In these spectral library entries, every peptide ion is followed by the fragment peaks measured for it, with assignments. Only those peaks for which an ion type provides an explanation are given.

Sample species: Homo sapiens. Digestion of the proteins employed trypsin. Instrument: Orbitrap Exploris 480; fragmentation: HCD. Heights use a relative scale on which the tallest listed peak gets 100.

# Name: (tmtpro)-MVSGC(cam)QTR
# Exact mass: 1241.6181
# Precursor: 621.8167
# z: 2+
peak_mz | rel_int (%) | Annotation
--- | --- | ---
112.087 | 16 | immonium R-NH3
158.092 | 39 | y1-NH3
175.119 | 100 | y1
259.140 | 17 | y2-NH3
276.167 | 21 | y2
305.091 | 11 | int. SGC(cam)
305.215 | 20 | tag ion
346.118 | 5 | int. GC(cam)Q
387.199 | 13 | y3-NH3
390.143 | 5 | int. C(cam)QT
404.160 | 5 | int. VSGC(cam)
404.225 | 7 | y3
408.260 | 24 | a1
433.149 | 10 | int. SGC(cam)Q
436.255 | 60 | b1
447.166 | 4 | int. GC(cam)QT
507.328 | 6 | a2
535.324 | 40 | b2
547.230 | 8 | y4-NH3
604.251 | 6 | y5-NH3
604.346 | 5 | b3-H2O
661.365 | 5 | b4-H2O
679.378 | 33 | b4
691.282 | 15 | y6-NH3
708.309 | 30 | y6
790.352 | 7 | y7-NH3
807.378 | 34 | y7
811.413 | 14 | a5
839.406 | 22 | b5
967.468 | 10 | b6
$$$$
Posterior probability: 99%

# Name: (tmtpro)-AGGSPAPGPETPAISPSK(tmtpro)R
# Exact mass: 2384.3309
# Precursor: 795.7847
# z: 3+
peak_mz | rel_int (%) | Annotation
--- | --- | ---
141.102 | 6 | int. PA-CO
155.081 | 13 | int. PG
169.097 | 11 | int. PA
175.119 | 15 | y1
185.092 | 3 | int. SP
199.108 | 7 | int. TP
227.103 | 15 | int. PE
252.134 | 4 | int. PGP
256.129 | 3 | int. SPA
270.145 | 3 | int. TPA
284.124 | 8 | int. GPE
305.214 | 14 | tag ion
310.140 | 8 | int. PET-H2O
328.150 | 8 | int. PET
348.257 | 9 | a1
353.182 | 11 | int. SPAP
376.251 | 27 | b1
381.177 | 23 | int. PGPE
396.256 | 3 | y4²⁺
433.273 | 9 | b2
439.773 | 3 | y5²⁺
482.224 | 9 | int. PGPET
490.294 | 19 | b3
549.332 | 18 | a4
559.316 | 17 | b4-H2O
577.326 | 76 | b4
580.359 | 20 | y8²⁺
630.883 | 9 | y9²⁺
646.386 | 3 | a5
656.369 | 5 | b5-H2O
674.379 | 4 | b5
717.422 | 35 | a6
743.932 | 13 | y11²⁺
745.417 | 100 | b6
772.442 | 7 | y12²⁺
774.480 | 10 | y4-NH3
791.505 | 20 | y4
811.963 | 5 | y13-H2O²⁺
820.968 | 39 | y13²⁺
856.487 | 3 | y14²⁺
861.511 | 10 | y5-NH3
878.538 | 27 | y5
899.490 | 16 | b8
905.014 | 4 | y15²⁺
974.596 | 3 | y6-NH3
991.622 | 11 | y6
1062.660 | 10 | y7
1125.586 | 4 | b10
1142.687 | 11 | y8-NH3
1159.712 | 85 | y8
1226.635 | 3 | b11
1260.760 | 16 | y9
1389.801 | 6 | y10
1543.876 | 15 | y12
1622.923 | 3 | y13-H2O
1623.910 | 4 | y13-NH3
1640.930 | 37 | y13
1711.965 | 4 | y14
1809.023 | 7 | y15
$$$$
Posterior probability: 99%

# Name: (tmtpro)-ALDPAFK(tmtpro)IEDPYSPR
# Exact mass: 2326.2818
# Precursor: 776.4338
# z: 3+
peak_mz | rel_int (%) | Annotation
--- | --- | ---
112.087 | 3 | immonium R-NH3
120.081 | 36 | immonium F
136.076 | 10 | immonium Y
158.093 | 3 | y1-NH3
175.119 | 16 | y1
255.145 | 9 | y2-NH3
272.172 | 6 | y2
305.215 | 22 | tag ion
342.177 | 4 | y3-NH3
348.156 | 2 | int. PYS
348.257 | 5 | a1
376.252 | 13 | b1
489.335 | 6 | b2
602.295 | 3 | y5-NH3
604.363 | 28 | b3
619.320 | 100 | y5
676.419 | 2 | b7²⁺
734.349 | 4 | y6
748.470 | 3 | int. PAFK(tmtpro)
772.458 | 3 | b5
854.992 | 4 | b10²⁺
862.471 | 8 | y12²⁺
976.479 | 3 | y8
$$$$
Posterior probability: 99%